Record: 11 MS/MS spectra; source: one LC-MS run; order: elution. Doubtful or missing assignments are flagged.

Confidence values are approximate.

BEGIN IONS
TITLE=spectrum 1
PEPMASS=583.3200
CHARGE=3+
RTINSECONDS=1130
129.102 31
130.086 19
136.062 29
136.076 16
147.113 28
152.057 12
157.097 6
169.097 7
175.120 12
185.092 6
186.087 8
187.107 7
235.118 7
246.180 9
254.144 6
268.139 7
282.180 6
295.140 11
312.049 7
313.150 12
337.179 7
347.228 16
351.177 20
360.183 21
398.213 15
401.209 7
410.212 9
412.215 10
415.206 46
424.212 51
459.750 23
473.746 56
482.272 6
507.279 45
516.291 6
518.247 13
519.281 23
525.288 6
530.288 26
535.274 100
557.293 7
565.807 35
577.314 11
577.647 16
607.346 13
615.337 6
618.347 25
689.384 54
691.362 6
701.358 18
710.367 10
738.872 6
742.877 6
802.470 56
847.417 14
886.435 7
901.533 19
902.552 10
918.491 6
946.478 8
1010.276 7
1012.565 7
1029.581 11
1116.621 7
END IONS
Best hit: (+27.99)-RVNHPSQVLAVGDTVK
Match confidence: 0.70
Alternatives: something else [0.30]
Ions assigned: y1-H2O = 129.10, y1-NH3 = 130.09, y1 = 147.11, int. VG = 157.10, int. PS = 185.09, int. HP = 235.12, y2 = 246.18, b4(2+) = 268.14, int. PSQ-H2O = 295.14, int. PSQ = 313.15, y3 = 347.23, b6-H2O(2+) = 351.18, b6(2+) = 360.18, b3 = 398.21, int. PSQV = 412.22, b7-H2O(2+) = 415.21, b7(2+) = 424.21, b8(2+) = 473.75, a4 = 507.28, b4-NH3 = 518.25, y5 = 519.28, b9(2+) = 530.29, b4 = 535.27, b10-NH3(2+) = 557.29, b10(2+) = 565.81, precursor-H2O(3+) = 577.31, precursor-NH3(3+) = 577.65, y12(2+) = 607.35, b11(2+) = 615.34, y6 = 618.35, y7 = 689.38, b13(2+) = 701.36, b14-H2O(2+) = 742.88, y8 = 802.47, b7 = 847.42, y9 = 901.53, a8 = 918.49, b8 = 946.48, y10-NH3 = 1012.57, y10 = 1029.58, y11 = 1116.62

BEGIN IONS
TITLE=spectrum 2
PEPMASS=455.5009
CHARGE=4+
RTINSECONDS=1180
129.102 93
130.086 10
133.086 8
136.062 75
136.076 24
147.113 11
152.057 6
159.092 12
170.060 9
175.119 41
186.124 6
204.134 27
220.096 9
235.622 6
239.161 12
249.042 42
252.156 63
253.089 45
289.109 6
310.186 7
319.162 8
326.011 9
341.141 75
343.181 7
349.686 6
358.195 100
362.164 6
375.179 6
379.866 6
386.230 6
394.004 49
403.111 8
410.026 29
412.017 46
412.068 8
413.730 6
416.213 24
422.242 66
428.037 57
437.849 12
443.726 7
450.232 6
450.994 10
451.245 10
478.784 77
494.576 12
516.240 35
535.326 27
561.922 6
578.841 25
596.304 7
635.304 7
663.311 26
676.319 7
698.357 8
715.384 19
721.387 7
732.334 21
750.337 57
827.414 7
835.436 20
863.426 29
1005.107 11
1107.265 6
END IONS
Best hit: (+27.99)-TERTFSIIKPDATRR
Match confidence: 0.60
Alternatives: T(+27.99)ERTFSIIKPDATRR [0.05]; TERT(+27.99)FSIIKPDATRR [0.05]; something else [0.30]
The doubt is over which residue is modified.
Ions assigned (top candidate): y1 = 175.12, y4(2+) = 252.16, y6-NH3(2+) = 349.69, y6(2+) = 358.20, y10(3+) = 386.23, y7-NH3(2+) = 413.73, y7(2+) = 422.24, precursor-H2O(4+) = 450.99, precursor-NH3(4+) = 451.25, y8(2+) = 478.78, b4 = 516.24, y9(2+) = 535.33, y10(2+) = 578.84, b5 = 663.31, y6-NH3 = 698.36, y6 = 715.38, b6-H2O = 732.33, b6 = 750.34, b7 = 863.43

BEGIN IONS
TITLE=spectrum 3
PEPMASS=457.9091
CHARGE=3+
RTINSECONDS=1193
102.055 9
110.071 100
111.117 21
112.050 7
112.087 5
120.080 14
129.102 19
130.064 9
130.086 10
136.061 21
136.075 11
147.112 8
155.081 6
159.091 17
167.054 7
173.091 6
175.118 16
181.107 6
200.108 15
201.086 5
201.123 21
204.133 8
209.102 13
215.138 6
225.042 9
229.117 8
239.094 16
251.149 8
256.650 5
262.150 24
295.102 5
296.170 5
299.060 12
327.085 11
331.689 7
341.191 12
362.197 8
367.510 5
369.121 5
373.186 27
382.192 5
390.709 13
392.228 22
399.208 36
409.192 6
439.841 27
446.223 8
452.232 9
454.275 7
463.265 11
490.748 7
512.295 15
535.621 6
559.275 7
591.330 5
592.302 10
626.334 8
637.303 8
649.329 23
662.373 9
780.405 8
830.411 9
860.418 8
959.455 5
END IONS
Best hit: (+27.99)-LLHAEGPNLHSR
Match confidence: 0.85
Alternatives: something else [0.15]
Error: -0.0 ppm
Ions assigned: immonium E = 102.06, immonium H = 110.07, immonium R-NH3 = 112.09, int. GP = 155.08, int. AE-CO = 173.09, y1 = 175.12, int. HA-CO = 181.11, y3(2+) = 200.11, int. AE = 201.09, int. HA = 209.10, int. LH = 251.15, y4(2+) = 256.65, y2 = 262.15, y6(2+) = 362.20, y10(3+) = 373.19, y7-NH3(2+) = 382.19, y7(2+) = 390.71, b3 = 392.23, y3 = 399.21, y8-H2O(2+) = 446.22, precursor-NH3(3+) = 452.23, b4 = 463.27, y9(2+) = 490.75, y4 = 512.30, y10(2+) = 559.28, b5 = 592.30, y5 = 626.33, b6 = 649.33, y7 = 780.41, b8 = 860.42

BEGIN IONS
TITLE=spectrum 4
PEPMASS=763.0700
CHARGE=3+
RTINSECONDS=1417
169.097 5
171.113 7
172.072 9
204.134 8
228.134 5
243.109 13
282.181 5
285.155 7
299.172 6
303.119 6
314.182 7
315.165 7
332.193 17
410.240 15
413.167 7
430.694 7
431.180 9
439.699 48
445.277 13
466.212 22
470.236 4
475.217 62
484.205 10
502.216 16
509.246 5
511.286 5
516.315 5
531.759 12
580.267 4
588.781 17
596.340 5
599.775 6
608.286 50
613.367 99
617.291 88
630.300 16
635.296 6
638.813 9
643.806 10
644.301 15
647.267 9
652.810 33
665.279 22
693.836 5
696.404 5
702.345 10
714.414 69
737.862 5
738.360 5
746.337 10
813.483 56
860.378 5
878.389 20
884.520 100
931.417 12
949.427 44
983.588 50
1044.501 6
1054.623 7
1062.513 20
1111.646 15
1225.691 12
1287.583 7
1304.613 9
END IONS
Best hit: (+27.99)-HHQAYVNALNGAVAVTPALQGK
Match confidence: 0.75
Alternatives: something else [0.25]
Ions assigned: int. PA = 169.10, int. AV = 171.11, int. NG = 172.07, y2 = 204.13, int. LN = 228.13, int. NGA = 243.11, int. PAL = 282.18, int. VNA = 285.16, int. NAL = 299.17, b2 = 303.12, y3-H2O = 314.18, y3-NH3 = 315.17, y3 = 332.19, int. PALQ = 410.24, b3-H2O = 413.17, b7-H2O(2+) = 430.69, b3 = 431.18, b7(2+) = 439.70, y4 = 445.28, b8-H2O(2+) = 466.21, b8(2+) = 475.22, b4-H2O = 484.21, b4 = 502.22, y5 = 516.32, b9(2+) = 531.76, b10-NH3(2+) = 580.27, b10(2+) = 588.78, y6-NH3 = 596.34, b11-H2O(2+) = 608.29, y6 = 613.37, b11(2+) = 617.29, b12-H2O(2+) = 643.81, b12-NH3(2+) = 644.30, b5-H2O = 647.27, b12(2+) = 652.81, b5 = 665.28, b13-NH3(2+) = 693.84, y7-H2O = 696.40, b13(2+) = 702.35, y7 = 714.41, b14(2+) = 737.86, b14(2+) iso1 = 738.36, b6-H2O = 746.34, y8 = 813.48, b7-H2O = 860.38, b7 = 878.39, y9 = 884.52, b8-H2O = 931.42, b8 = 949.43, y10 = 983.59, b9-H2O = 1044.50, y11 = 1054.62, b9 = 1062.51, y12 = 1111.65, y13 = 1225.69, b12-NH3 = 1287.58, b12 = 1304.61

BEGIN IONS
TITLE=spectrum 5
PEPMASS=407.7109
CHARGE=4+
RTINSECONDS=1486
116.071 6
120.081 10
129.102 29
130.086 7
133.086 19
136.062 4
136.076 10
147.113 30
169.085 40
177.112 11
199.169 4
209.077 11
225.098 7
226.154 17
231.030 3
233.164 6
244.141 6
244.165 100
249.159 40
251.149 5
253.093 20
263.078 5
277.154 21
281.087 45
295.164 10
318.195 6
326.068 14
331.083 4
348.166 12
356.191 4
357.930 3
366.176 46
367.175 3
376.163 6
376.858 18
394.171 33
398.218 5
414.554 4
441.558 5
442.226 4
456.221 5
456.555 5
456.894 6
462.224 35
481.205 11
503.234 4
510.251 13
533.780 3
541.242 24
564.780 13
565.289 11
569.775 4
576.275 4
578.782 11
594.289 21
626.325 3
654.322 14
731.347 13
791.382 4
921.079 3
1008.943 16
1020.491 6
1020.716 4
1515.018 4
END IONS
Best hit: (+27.99)-DHIFLHLDHLDPK
Match confidence: 0.75
Alternatives: something else [0.25]
Ions assigned: immonium F = 120.08, y1-H2O = 129.10, y1-NH3 = 130.09, y1 = 147.11, y2-H2O = 226.15, y2 = 244.17, int. HI = 251.15, a2 = 253.09, b2-H2O = 263.08, b2 = 281.09, a3 = 366.18, b3-H2O = 376.16, b3 = 394.17, int. HIF = 398.22, b11(3+) = 462.22, int. DHLD = 481.21, int. HLDH = 503.23, b8(2+) = 510.25, b4 = 541.24, b9-H2O(2+) = 569.78, b9(2+) = 578.78, a5 = 626.33, b5 = 654.32, b6 = 791.38

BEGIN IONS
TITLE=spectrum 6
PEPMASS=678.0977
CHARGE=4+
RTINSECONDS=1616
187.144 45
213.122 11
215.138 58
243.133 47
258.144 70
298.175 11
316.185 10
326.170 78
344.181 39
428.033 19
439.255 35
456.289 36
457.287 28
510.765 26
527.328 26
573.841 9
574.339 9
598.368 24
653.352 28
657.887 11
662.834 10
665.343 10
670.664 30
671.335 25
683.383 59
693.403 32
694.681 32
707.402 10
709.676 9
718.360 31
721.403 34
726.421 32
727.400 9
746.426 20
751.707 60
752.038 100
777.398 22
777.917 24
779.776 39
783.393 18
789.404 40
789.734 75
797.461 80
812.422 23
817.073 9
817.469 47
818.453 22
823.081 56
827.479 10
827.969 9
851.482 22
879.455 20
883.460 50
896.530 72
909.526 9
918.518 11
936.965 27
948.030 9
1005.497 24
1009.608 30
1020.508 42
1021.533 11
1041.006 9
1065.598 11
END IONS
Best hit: (+27.99)-TITLTAAHDGFTFTALHAEPEGPRK
Match confidence: 0.80
Alternatives: something else [0.20]
Ions assigned: a2 = 215.14, b2 = 243.13, a3 = 316.19, b3-H2O = 326.17, b3 = 344.18, b4-H2O = 439.26, y4 = 457.29, y9(2+) = 510.77, y12(2+) = 653.35, y18(3+) = 670.66, y6 = 683.38, y13-NH3(2+) = 718.36, b21(3+) = 751.71, b21(3+) iso1 = 752.04, y14(2+) = 777.40, y22(3+) = 789.40, y22(3+) iso1 = 789.73, y7 = 812.42, y23(3+) = 823.08, y16(2+) = 879.46, y8 = 883.46, y17(2+) = 936.97, y18(2+) = 1005.50, y9 = 1020.51, y19(2+) = 1041.01

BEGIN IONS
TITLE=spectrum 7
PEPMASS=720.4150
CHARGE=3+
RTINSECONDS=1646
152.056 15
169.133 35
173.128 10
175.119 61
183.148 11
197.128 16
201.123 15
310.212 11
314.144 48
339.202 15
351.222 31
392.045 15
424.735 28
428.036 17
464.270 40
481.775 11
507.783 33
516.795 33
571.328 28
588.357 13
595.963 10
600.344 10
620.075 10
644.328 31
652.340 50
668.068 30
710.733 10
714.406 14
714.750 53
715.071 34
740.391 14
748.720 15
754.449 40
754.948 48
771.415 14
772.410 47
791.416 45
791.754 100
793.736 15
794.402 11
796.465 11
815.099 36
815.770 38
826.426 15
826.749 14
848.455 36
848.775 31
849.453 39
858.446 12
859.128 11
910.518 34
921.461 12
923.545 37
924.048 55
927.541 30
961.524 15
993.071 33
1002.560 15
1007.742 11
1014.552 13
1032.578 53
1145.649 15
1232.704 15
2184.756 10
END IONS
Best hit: (+27.99)-ERPLQPVLALSPEISAVRR
Match confidence: 0.25
Alternatives: (+27.99)-ERPLQPVLALSPELSAVRR [0.25]; something else [0.50]
The sequence fits with Ile and with Leu.
Ions assigned (top candidate): int. PV-CO = 169.13, int. LS-CO = 173.13, y1 = 175.12, int. PV = 197.13, int. LS = 201.12, int. PVL = 310.21, b2 = 314.14, int. PLQ = 339.20, y6(2+) = 351.22, b7(2+) = 424.74, y8(2+) = 464.27, y9(2+) = 507.78, b9(2+) = 516.80, y5-NH3 = 571.33, y5 = 588.36, b5 = 652.34, y18(3+) = 668.07, precursor-H2O(3+) = 714.41, precursor-NH3(3+) = 714.75, y14(2+) = 754.45, y14(2+) iso1 = 754.95, b7 = 848.46, b7 iso1 = 849.45, y8-NH3 = 910.52, y17(2+) = 923.55, y17(2+) iso1 = 924.05, y8 = 927.54, b18(2+) = 993.07, y9 = 1014.55, b9 = 1032.58, b10 = 1145.65, b11 = 1232.70

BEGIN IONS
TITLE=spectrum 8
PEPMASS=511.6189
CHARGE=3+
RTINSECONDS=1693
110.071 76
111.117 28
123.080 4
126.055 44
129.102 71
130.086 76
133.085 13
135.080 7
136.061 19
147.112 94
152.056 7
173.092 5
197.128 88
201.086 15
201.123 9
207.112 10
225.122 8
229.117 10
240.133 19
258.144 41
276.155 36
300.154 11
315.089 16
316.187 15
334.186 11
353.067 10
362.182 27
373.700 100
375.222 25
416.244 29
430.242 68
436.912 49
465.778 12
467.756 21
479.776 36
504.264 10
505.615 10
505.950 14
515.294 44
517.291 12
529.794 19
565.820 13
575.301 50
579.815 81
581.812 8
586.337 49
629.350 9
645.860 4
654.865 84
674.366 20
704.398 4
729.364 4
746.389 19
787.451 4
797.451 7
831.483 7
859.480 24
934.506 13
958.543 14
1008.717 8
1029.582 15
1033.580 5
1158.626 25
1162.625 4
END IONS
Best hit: not identified

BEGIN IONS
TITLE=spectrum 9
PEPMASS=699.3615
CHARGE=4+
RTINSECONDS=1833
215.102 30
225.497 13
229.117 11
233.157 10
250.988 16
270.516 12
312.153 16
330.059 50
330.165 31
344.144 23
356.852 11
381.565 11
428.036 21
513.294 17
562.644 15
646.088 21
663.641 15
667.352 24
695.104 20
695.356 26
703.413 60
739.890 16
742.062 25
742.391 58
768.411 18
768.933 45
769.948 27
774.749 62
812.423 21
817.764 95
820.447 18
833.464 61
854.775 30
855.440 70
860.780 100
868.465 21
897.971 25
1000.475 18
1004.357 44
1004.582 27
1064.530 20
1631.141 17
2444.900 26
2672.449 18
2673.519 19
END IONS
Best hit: (+27.99)-SVEEVRSNAEEMLGRVLVTHQTGPK
Match confidence: 0.25
Alternatives: S(+27.99)VEEVRSNAEEMLGRVLVTHQTGPK [0.10]; something else [0.65]
The doubt is over which residue is modified.
Ions assigned (top candidate): b2 = 215.10, int. VE = 229.12, b3 = 344.14, y6 = 667.35, precursor-NH3(4+) = 695.10, precursor-NH3(4+) iso1 = 695.36, y13(2+) = 703.41, y7 = 768.41, y14(2+) = 768.93, y21(3+) = 774.75, y22(3+) = 817.76, y15(2+) = 833.46, y23(3+) = 860.78, y16(2+) = 897.97, b9 = 1000.48, b19(2+) = 1064.53

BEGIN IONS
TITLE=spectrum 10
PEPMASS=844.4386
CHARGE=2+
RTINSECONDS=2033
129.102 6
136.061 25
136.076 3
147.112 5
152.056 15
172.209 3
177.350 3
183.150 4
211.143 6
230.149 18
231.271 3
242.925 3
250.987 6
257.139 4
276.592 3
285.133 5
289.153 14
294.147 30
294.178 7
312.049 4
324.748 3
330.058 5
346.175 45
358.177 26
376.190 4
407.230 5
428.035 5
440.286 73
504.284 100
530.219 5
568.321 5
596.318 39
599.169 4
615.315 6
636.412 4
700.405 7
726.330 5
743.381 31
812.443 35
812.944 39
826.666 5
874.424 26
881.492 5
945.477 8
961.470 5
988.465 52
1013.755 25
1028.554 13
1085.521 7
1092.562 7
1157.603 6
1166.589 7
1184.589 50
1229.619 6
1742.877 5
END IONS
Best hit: (+27.99)-FIGLHFMNPVPLM(+15.99)K
Match confidence: 0.90
Error: +0.0 ppm
Ions assigned: y1-H2O = 129.10, y1 = 147.11, int. PL-CO = 183.15, int. PL = 211.14, y2-CH4SO = 230.15, int. HF-CO = 257.14, int. HF = 285.13, b2 = 289.15, y2 = 294.15, int. PVP = 294.18, b3 = 346.18, int. PLM(+15.99) = 358.18, y3 = 407.23, y4-CH4SO = 440.29, y4 = 504.28, int. HFMN = 530.22, a5 = 568.32, b5 = 596.32, y10(2+) = 615.32, y6 = 700.41, b6 = 743.38, b7 = 874.42, y8-CH4SO = 881.49, y8 = 945.48, b8 = 988.47, y9-CH4SO = 1028.55, b9 = 1085.52, y9 = 1092.56, b10-H2O = 1166.59, b10 = 1184.59, y10 = 1229.62

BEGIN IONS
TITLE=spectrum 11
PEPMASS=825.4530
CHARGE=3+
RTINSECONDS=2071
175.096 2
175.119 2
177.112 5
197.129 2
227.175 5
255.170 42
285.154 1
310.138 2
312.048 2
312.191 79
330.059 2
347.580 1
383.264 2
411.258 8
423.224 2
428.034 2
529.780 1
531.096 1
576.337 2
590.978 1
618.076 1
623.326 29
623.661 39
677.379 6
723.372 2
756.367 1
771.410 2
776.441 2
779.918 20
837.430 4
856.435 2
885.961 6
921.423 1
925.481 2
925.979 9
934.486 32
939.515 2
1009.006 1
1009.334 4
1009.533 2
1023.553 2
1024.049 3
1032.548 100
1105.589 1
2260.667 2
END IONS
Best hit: (+27.99)-LLGVPVPPDLPFNELGTSPATRR
Match confidence: 0.40
Alternatives: something else [0.60]
Ions assigned: y1 = 175.12, int. VP = 197.13, a2 = 227.18, b2 = 255.17, int. PPD = 310.14, b3 = 312.19, a4 = 383.26, b4 = 411.26, int. PPDL = 423.22, y13(2+) = 723.37, y7-NH3 = 771.41, y14(2+) = 779.92, y15(2+) = 837.43, y16(2+) = 885.96, y17-H2O(2+) = 925.48, y17-NH3(2+) = 925.98, y17(2+) = 934.49, y19-H2O(2+) = 1023.55, y19-H2O(2+) iso1 = 1024.05, y19(2+) = 1032.55

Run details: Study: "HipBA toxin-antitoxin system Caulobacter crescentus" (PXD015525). The biological source of the sample is Caulobacter vibrioides NA1000. Sample details: strain: NA1000; material: cells; genotype: wild type; time: exponential phase; medium: PYE; extract: SCX fraction, IMAC phosphopeptide enrichment. Proteolysis was carried out with trypsin. Spectra from Q Exactive, fragmentation method HCD.